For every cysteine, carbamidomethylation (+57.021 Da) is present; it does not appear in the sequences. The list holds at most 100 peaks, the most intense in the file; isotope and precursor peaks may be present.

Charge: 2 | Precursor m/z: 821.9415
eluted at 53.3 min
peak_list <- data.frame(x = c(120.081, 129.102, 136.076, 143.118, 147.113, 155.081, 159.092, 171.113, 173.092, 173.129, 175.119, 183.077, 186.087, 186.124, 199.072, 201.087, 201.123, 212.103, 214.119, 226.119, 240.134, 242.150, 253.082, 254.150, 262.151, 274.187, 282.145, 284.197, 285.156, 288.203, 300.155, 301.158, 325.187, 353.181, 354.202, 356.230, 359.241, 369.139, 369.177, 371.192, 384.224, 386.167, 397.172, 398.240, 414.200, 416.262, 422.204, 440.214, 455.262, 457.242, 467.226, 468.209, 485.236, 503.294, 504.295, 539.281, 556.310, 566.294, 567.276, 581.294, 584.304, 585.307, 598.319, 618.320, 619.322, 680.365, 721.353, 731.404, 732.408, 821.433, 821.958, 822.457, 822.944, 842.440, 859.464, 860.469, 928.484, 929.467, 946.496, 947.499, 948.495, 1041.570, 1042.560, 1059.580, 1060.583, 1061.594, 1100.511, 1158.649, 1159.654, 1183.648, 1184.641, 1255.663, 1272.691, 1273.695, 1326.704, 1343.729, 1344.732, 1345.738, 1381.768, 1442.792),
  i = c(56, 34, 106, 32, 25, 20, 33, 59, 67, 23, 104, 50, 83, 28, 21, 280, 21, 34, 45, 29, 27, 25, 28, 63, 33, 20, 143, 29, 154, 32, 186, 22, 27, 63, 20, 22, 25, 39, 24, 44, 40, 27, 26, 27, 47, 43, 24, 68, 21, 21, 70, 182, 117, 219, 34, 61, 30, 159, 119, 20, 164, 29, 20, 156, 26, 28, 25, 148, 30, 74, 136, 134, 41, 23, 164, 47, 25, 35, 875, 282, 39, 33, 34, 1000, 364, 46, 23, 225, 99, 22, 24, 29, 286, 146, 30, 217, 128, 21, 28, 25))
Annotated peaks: 175.119 [y(1)+], 288.203 [y(2)+], 359.241 [y(3)+], 416.262 [y(4)+], 503.294 [y(5)+], 618.320 [y(6)+], 731.404 [y(7)+], 859.464 [y(8)+], 946.496 [y(9)+], 1059.580 [y(10)+], 1158.649 [y(11)+], 1272.691 [y(12)+], 1343.729 [y(13)+], 1442.792 [y(14)+], 201.087 [b(2)+], 300.155 [b(3)+], 371.192 [b(4)+], 485.236 [b(5)+], 584.304 [b(6)+], 842.440 [y(8)-NH3+], 928.484 [y(9)-H2O+], 929.467 [y(9)-NH3+], 1041.570 [y(10)-H2O+], 1042.560 [y(10)-NH3+], 1255.663 [y(12)-NH3+], 1326.704 [y(13)-NH3+], 183.077 [b(2)-H2O+], 282.145 [b(3)-H2O+], 353.181 [b(4)-H2O+], 467.226 [b(5)-H2O+], 468.209 [b(5)-NH3+], 566.294 [b(6)-H2O+], 567.276 [b(6)-NH3+], 680.365 [b(7)-NH3+], 173.092 [a(2)+], 457.242 [a(5)+], 556.310 [a(6)+], 143.118 [int AV-CO], 171.113 [int AV], 173.129 [int IS-CO], 186.087 [int AN], 186.124 [int NV-CO], 201.123 [int IS], 214.119 [int NV], 242.150 [int QL], 285.156 [int VAN], 384.224 [int VANV], 398.240 [int ANVI], 301.158 [b(3)+ isotope], 504.295 [y(5)+ isotope], 585.307 [b(6)+ isotope], 619.322 [y(6)+ isotope], 732.408 [y(7)+ isotope], 860.469 [y(8)+ isotope], 947.499 [y(9)+ isotope], 948.495 [y(9)+ 2nd isotope], 1060.583 [y(10)+ isotope], 1061.594 [y(10)+ 2nd isotope], 1159.654 [y(11)+ isotope], 1273.695 [y(12)+ isotope], 1344.732 [y(13)+ isotope], 1345.738 [y(13)+ 2nd isotope]
Potential peptides:
#1 EAVANVISQLDSGALR: firm, 99%
Modifications: none; Formula: C69H119N21O25; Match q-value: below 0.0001; Protein's organism: Cupriavidus necator; Measured neutral mass: 1641.868 Da

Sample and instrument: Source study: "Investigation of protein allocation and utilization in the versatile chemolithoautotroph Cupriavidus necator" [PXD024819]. The sample originates from Cupriavidus necator H16. Bead-beating lysis in urea/TEAB, DTT reduction, chloroacetamide alkylation, Lys-C and trypsin digestion, SPE cleanup; nanoLC C18 (50 cm) 90 min gradient on Q Exactive HF, data-dependent top-8 acquisition, label-free. Recorded for this sample: strain: H16 (DSM 428); genome: GCA_000009285.2; material: whole cells; setting: chemostat steady state; medium: minimal medium, ammonium limitation (fructose carbon source); dilution rate: 0.20 per hour. Protein cleavage by trypsin. The instrument in this experiment was Q Exactive HF; ions were fragmented by HCD.